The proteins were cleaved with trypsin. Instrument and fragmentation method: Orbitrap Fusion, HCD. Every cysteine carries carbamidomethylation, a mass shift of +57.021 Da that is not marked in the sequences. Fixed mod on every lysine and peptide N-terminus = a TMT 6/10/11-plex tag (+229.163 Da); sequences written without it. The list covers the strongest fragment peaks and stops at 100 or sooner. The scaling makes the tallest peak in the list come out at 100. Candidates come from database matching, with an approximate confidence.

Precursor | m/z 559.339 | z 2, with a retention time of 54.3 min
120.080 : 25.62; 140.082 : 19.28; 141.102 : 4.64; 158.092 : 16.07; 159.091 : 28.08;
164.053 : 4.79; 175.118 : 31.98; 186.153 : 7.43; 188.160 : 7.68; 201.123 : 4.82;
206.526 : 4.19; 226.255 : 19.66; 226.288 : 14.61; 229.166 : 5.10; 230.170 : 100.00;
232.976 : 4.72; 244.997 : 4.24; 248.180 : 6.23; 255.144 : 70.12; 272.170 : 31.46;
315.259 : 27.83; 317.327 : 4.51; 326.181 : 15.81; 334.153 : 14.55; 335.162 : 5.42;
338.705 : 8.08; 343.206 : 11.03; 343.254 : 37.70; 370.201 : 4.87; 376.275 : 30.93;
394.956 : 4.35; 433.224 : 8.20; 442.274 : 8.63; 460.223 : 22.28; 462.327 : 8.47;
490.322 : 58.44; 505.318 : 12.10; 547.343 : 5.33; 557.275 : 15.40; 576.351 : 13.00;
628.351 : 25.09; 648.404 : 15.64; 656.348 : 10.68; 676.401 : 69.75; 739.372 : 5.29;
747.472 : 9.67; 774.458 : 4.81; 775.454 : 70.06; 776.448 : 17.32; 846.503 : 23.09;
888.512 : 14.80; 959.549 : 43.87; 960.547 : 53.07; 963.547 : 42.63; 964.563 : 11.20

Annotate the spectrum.
175.118 → y1
272.170 → y2
343.206 → y3
442.274 → y4
628.351 → y5
343.254 → b1
490.322 → b2
676.401 → b3
846.503 → b5
158.092 → y1-NH3
255.144 → y2-NH3
326.181 → y3-NH3
315.259 → a1
462.327 → a2
648.404 → a3
334.153 → int. FW
433.224 → int. FWV
120.080 → F immonium
159.091 → W immonium
230.170 → intact tag

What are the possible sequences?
{"LFWVAPR": "firm"}